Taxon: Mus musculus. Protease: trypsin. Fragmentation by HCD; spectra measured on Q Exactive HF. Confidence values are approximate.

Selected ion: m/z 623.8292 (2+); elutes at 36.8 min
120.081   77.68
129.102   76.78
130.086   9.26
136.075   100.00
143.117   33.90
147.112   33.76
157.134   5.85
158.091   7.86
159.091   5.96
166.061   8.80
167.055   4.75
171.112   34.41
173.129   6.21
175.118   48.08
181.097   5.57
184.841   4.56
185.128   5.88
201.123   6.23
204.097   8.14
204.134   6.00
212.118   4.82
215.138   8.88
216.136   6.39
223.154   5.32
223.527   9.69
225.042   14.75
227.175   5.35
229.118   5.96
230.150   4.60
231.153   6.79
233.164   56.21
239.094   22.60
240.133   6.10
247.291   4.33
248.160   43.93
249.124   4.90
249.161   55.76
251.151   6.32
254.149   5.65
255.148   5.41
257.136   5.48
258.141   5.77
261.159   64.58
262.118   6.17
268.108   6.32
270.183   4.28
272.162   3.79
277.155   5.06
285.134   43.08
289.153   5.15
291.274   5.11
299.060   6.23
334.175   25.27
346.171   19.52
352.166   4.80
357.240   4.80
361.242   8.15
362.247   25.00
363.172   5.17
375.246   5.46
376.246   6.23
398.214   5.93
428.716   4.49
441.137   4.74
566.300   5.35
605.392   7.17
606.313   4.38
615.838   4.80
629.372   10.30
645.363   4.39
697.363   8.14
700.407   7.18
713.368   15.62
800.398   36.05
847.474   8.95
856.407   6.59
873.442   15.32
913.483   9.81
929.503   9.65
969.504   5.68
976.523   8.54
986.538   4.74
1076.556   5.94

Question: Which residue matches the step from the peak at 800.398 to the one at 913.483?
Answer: Spacing 113.085 -> leucine or isoleucine (L/I), residue mass 113.084.

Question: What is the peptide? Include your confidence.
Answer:
1. VAYISFGPHAGK 99%

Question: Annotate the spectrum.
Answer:
mz,ion
120.081,imm. F
129.102,y1-H2O+
130.086,y1-NH3+
136.075,imm. Y
143.117,a2+
147.112,y1+
171.112,b2+
204.134,y2+
258.141,y3-NH3+
334.175,b3+
363.172,internal-GPHA
566.300,y6+
713.368,y7+
800.398,y8+
913.483,y9+
1076.556,y10+